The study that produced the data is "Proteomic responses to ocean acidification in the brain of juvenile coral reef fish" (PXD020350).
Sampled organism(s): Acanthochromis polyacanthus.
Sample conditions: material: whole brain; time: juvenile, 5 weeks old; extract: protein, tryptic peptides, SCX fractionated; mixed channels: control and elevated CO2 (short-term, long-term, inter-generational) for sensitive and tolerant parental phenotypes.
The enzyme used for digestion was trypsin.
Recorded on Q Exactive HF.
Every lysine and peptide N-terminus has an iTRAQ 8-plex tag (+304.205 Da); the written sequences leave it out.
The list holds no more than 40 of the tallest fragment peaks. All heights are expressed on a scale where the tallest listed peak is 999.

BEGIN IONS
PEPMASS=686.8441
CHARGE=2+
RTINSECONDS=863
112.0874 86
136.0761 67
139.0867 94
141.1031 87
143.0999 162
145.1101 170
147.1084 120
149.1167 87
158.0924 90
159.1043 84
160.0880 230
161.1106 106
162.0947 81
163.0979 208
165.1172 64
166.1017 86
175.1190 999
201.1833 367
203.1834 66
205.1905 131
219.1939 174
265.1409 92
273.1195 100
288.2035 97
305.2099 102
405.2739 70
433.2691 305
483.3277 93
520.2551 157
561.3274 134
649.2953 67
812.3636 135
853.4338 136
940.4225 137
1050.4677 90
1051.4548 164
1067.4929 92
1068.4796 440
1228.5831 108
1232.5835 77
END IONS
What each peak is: y1 +R 175.1190 | y4 +MVD 520.2551 | y5 +E 649.2953 | y6 +Y 812.3636 | y7 +Q 940.4225 | b1 +Q 433.2691 | b2 +Q 561.3274 | b4 +YE 853.4338 | y1-NH3 158.0924 | y2-NH3 273.1195 | a1 405.2739 | immonium R-NH3 112.0874 | immonium Y 136.0761 | intact tag 305.2099
Call: QQYEMVDR
ID confidence: 0.99
Modified residues: only the fixed ones
Elemental formula: C51[13C]7H93N16[15N]O19S
Calculated monoisotopic mass: 1371.6760 Da
Share of listed intensity explained: 42%
Bonds covered: 5 of 7
Organism: Acanthochromis polyacanthus
Order taken from the database: M5-D7